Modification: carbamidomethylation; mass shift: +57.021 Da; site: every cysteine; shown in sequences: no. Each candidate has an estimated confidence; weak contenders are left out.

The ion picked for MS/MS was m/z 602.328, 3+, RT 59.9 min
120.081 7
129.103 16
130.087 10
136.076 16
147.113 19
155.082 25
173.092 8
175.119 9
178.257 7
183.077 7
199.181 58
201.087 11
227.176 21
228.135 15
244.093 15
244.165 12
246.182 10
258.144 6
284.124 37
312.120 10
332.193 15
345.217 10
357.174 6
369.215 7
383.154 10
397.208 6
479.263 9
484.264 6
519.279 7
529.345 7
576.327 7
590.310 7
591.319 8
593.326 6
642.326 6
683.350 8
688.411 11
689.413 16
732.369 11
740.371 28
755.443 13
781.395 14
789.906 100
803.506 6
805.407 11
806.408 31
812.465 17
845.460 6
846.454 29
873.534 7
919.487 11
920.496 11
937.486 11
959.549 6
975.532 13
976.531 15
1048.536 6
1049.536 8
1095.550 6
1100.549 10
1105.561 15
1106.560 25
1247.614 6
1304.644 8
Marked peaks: 147.11 is y(1); 332.19 is y(3); 479.26 is y(4); 642.33 is y(5); 1095.55 is y(9); 683.35 is y(11) 2+; 740.37 is y(12) 2+; 789.91 is y(13) 2+; 846.45 is y(14) 2+; 227.18 is b(2); 129.10 is y(1)-H2O; 130.09 is y(1)-NH3; 258.14 is y(2)-NH3; 781.40 is y(13)-NH3 2+; 199.18 is a(2); 484.26 is internal VNNR; 120.08 is imm. F; 136.08 is imm. Y
Possible identities:
- IIVNNRPLNEYFGQK [confident, 99%]
Formula: C82H129N23O23; Calculated monoisotopic mass: 1803.9632 Da; Intensity explained: 42%; Bonds covered: 9 of 14; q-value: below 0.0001; Neutral mass: 1803.962 Da
Looks chimeric with: LNYGPEGLAIR (2+), giving 175.12 is y(1); 228.14 is b(2); 529.35 is y(5); 755.44 is y(7); 812.47 is y(8); 975.53 is y(9)

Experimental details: Derived from Moorella thermoacetica ATCC 39073. Digestion: trypsin. Fragment spectra were generated by HCD and measured on Orbitrap Fusion Lumos.